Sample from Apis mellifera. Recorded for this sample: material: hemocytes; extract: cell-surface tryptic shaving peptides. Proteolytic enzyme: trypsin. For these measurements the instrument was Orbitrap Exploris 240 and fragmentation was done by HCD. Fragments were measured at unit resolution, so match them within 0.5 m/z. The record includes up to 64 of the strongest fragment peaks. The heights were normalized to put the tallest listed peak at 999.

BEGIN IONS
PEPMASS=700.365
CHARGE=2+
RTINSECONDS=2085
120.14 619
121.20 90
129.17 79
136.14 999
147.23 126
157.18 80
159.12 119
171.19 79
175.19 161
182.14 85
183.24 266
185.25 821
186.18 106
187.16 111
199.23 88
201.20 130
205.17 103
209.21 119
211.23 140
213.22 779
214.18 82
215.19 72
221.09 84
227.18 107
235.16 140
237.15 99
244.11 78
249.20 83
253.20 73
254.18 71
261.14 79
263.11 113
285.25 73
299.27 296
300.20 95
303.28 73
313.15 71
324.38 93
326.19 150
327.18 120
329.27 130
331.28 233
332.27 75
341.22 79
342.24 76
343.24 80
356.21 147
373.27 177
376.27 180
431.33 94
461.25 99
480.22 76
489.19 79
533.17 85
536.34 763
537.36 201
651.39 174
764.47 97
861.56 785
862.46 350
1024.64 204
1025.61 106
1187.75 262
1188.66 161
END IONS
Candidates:
* LVYYPLDYPTR (99%)
Molecular formula: C68H98N14O18
Monoisotopic mass: 1398.7184 Da
Backbone bonds with an ion: 8 of 10
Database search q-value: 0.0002
Taxon: Apis mellifera
Observed mass: 1398.715 Da
Residues the ladder does not order: L1-V2, P9-T10
Interpreted peaks: 175.19 is y1; 373.27 is y3; 536.34 is y4; 651.39 is y5; 326.19 is y5++; 764.47 is y6; 861.56 is y7; 431.33 is y7++; 1024.64 is y8; 1187.75 is y9; 213.22 is b2; 376.27 is b3; 157.18 is y1-H2O; 356.21 is y3-NH3; 185.25 is a2; 136.14 is imm Y; 537.36 is y4 isotope; 862.46 is y7 isotope; 1025.61 is y8 isotope; 1188.66 is y9 isotope